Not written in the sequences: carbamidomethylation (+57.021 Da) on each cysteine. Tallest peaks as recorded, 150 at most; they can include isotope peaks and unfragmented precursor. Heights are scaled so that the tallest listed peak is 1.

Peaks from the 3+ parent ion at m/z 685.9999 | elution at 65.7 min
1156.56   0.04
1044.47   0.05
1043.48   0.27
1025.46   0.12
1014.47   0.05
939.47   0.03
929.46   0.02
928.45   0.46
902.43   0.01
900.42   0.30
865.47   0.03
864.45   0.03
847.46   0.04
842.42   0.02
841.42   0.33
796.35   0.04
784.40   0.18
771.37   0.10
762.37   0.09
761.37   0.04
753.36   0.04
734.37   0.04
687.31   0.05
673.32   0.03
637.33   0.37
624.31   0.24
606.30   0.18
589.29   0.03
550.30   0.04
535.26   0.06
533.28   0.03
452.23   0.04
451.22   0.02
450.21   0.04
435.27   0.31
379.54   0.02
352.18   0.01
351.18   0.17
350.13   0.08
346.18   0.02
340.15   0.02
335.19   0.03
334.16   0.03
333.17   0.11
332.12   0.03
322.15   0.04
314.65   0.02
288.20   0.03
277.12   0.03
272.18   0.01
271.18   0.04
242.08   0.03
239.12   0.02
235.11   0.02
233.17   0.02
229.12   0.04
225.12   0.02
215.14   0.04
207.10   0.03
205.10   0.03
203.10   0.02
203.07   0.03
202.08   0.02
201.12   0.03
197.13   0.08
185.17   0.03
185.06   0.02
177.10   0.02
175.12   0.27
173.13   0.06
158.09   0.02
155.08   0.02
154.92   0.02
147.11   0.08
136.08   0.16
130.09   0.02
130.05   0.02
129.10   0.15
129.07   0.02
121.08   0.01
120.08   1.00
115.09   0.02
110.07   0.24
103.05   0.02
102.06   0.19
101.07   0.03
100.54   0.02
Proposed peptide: NVHTTAFEIDSGFSDFLR, confident, 99%
Modified residues: none
Elemental formula: C92H134N24O30
Share of listed intensity explained: 78%
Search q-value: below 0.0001
Order taken from the database: N1-H3, T5-A6
Fragment annotation: y1 +R = 175.12, y2 +L = 288.20, y3 +F = 435.27, y4 +D = 550.30, y5 +S = 637.33, y6 +F = 784.40, y7 +G = 841.42, y8 +S = 928.45, y9 +D = 1043.48, y10 +I = 1156.56, b3 +NVH = 351.18, b4 +T = 452.23, b6 +TA = 624.31, b7 +F = 771.37, b8 +E = 900.42, y1-NH3 = 158.09, y2-NH3 = 271.18, y4-NH3 = 533.28, y9-H2O = 1025.46, b3-H2O = 333.17, b3-NH3 = 334.16, b5-H2O = 535.26, b6-H2O = 606.30, b7-H2O = 753.36, internal GF-CO = 177.10, internal DS-H2O = 185.06, internal ID-CO = 201.12, internal DS = 203.07, internal TT = 203.10, internal GF = 205.10, internal ID = 229.12, internal FS = 235.11, internal HT = 239.12, internal FE = 277.12, internal FSD = 350.13, imm E = 102.06, imm H = 110.07, imm F = 120.08, imm F isotope = 121.08, y2-NH3 isotope = 272.18, b3 isotope = 352.18, y7 isotope = 842.42, y8 isotope = 929.46, y9 isotope = 1044.47

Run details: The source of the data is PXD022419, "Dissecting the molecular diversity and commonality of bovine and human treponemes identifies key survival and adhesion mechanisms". Sample conditions: material: cell pellet. Enzymatic digestion was performed using trypsin. The mass spectrometer was Q Exactive.